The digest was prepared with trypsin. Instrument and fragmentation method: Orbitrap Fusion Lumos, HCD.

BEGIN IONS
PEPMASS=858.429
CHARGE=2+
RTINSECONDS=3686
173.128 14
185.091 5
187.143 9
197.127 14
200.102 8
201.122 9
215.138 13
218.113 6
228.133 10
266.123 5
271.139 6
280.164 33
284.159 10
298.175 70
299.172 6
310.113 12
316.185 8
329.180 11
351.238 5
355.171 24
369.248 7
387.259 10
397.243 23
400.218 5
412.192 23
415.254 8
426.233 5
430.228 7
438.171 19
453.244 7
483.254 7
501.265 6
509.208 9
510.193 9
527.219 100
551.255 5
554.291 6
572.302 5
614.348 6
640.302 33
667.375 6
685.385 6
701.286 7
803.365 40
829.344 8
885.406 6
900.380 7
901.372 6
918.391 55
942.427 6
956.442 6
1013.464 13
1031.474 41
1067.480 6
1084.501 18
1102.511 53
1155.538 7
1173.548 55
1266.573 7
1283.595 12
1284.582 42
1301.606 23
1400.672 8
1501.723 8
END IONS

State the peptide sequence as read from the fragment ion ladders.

The precursor at m/z 858.429 with charge 2+ has a neutral mass of 1714.843 Da.

y series, C-terminal residue first, counted from water plus a proton (19.018):
y2 218.113: +199.095 = perhaps A + Q (order unknown)
y3 355.171: +137.058 = H
y4 412.192: +57.021 = G
y5 527.219: +115.027 = maybe D
y6 640.302: +113.083 = L/I
y7 803.365: +163.063 = Y
y8 918.391: +115.026 = D
y9 1031.474: +113.083 = L/I
y10 1102.511: +71.037 = A
y11 1173.548: +71.037 = A
y12 1301.606: +128.058 = Q
y13 1400.672: +99.066 = V
y14 1501.723: +101.051 = T
From the final y ion to the whole peptide (MH+): 214.13 = perhaps L/I + T (order unknown)

b series, reading in from the N-terminus, initial value a proton (1.007):
b2 215.138: +214.131 = perhaps L/I + T (order unknown)
b3 316.185: +101.047 = T
b4 415.254: +99.069 = V
b6 614.348: +199.094 = perhaps A + Q (order unknown)
b7 685.385: +71.037 = A

Putting the steps together: <gap 214.131>TVQAALDYL<gap 115.027>GH<gap 199.095>. This is not a full sequence. L is written for L/I.

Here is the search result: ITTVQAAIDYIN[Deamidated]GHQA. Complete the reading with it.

214.131 = IT (calculated 214.132)
115.027 = N[Deamidated] (calculated 115.027)
199.095 = QA (calculated 199.096)
The whole peptide comes to 1714.853 Da, against 1714.843 measured.

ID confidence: almost certain, 99%
Fragment annotation: y5 at 527.22, b3-18 at 298.18, y8 at 918.39, y11 at 1173.55, y10 at 1102.51, y12-17 at 1284.58, y9 at 1031.47, y7 at 803.37, y6 at 640.30, y3 at 355.17, y12 at 1301.61, y4 at 412.19, b4-18 at 397.24, int. N[Deamidated]GHQ at 438.17, y10-18 at 1084.50, int. TV-28 at 173.13, b2-18 at 197.13, y9-18 at 1013.46, b2 at 215.14, int. N[Deamidated]GH at 310.11, y12-18 at 1283.60, int. TVQ at 329.18, a4 at 387.26, int. VQ at 228.13, a2 at 187.14, y5-17 at 510.19, int. TV at 201.12, y13 at 1400.67, b3 at 316.19, y2-18 at 200.10, y14 at 1501.72, b4 at 415.25, y11-18 at 1155.54, y8-18 at 900.38, int. TTVQ at 430.23, y2 at 218.11, b6 at 614.35, y8-17 at 901.37, b7-18 at 667.38, int. VQA at 299.17, int. QAA at 271.14, b7 at 685.39, int. HQ at 266.12, int. TVQA at 400.22